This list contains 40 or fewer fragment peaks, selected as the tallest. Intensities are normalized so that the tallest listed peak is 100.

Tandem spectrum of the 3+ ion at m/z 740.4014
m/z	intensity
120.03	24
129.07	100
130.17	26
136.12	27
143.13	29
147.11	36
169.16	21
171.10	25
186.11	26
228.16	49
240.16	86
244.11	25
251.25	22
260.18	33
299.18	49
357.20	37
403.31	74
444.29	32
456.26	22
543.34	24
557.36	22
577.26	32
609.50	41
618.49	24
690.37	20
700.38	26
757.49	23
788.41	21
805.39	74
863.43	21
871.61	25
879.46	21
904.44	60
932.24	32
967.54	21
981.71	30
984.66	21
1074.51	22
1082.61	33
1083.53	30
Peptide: EKVDATK(cam)QYDINEAIALLK [70%]
Observed mass: 2218.182 Da
Assigned peaks: 147.11 (y1), 260.18 (y2), 444.29 (y4), 557.36 (y5), 757.49 (y7), 871.61 (y8), 984.66 (y9), 788.41 (y13++), 932.24 (y16++), 981.71 (y17++), 357.20 (b3), 543.34 (b5), 618.49 (b10++), 129.07 (y1-H2O), 967.54 (y9-NH3), 240.16 (b2-H2O), 609.50 (b10-H2O++), 879.46 (b15-H2O++), 136.12 (immonium Y)

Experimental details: The sample derives from Salmonella phage SPN3US. The study asks whether mass spectrometry can characterise the proteome of the giant Salmonella phage SPN3US during liquid infection of Salmonella Typhimurium. Cultures were infected with phage or mock-infected with buffer and sampled at several time points after infection. Whole-cell proteins were separated by SDS-PAGE and each lane was cut into slices for LC-MS/MS. Digestion protease: trypsin. Instrument | Orbitrap Fusion Lumos. Expect fragment mass errors of up to 0.5 m/z.